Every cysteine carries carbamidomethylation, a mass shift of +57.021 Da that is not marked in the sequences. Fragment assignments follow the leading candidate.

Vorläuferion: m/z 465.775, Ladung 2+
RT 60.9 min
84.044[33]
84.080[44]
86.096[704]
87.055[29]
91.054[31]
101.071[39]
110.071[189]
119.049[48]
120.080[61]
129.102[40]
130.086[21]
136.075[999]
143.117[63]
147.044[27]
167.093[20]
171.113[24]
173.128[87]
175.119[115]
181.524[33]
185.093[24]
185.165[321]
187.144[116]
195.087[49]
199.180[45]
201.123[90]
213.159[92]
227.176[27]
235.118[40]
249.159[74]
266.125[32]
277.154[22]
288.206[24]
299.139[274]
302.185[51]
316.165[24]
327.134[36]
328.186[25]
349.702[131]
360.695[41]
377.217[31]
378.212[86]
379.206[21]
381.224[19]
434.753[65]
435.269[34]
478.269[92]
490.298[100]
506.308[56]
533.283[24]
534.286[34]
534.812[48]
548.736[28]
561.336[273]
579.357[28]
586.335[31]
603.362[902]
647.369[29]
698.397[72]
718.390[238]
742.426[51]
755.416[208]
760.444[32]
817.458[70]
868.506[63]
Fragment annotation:
- 175.119: y1
- 288.206: y2
- 435.269: y3
- 506.308: y4
- 603.362: y5
- 302.185: y5^2+
- 718.390: y6
- 817.458: y7
- 213.159: b2
- 328.186: b3
- 586.335: y5-NH3
- 478.269: b5-H2O
- 185.165: a2
- 316.165: internal-PAF
- 86.096: imm. L/I
- 120.080: imm. F
Suggested sequence: IVDPAFLR, very strong
PTMs: none
Formula: C44H71N11O11
Intensity explained: 42%
Bonds covered: 7 of 7
From protein: Uncharacterized protein (TGME49_268260, S8F0U0)
Position in protein: 232-239
Neutral mass: 929.535 Da
Stretches of unproven order: none
Probably co-isolated: YYLSLGHALTTR [z=3] - b2 327.134, y3 377.217, y4 490.298, y5 561.336, y6 698.397, y7 755.416, y8 868.506

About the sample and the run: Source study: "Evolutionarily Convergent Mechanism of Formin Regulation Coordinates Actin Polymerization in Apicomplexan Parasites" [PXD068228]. Organism: Toxoplasma gondii ME49. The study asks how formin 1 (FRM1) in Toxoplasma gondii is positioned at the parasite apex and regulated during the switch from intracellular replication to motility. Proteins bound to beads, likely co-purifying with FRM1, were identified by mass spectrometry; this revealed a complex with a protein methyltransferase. Experimental condition: strain: ME49; extract: in-gel tryptic digest. The peptides come from proteins digested with trypsin. MS instrument: Orbitrap Eclipse.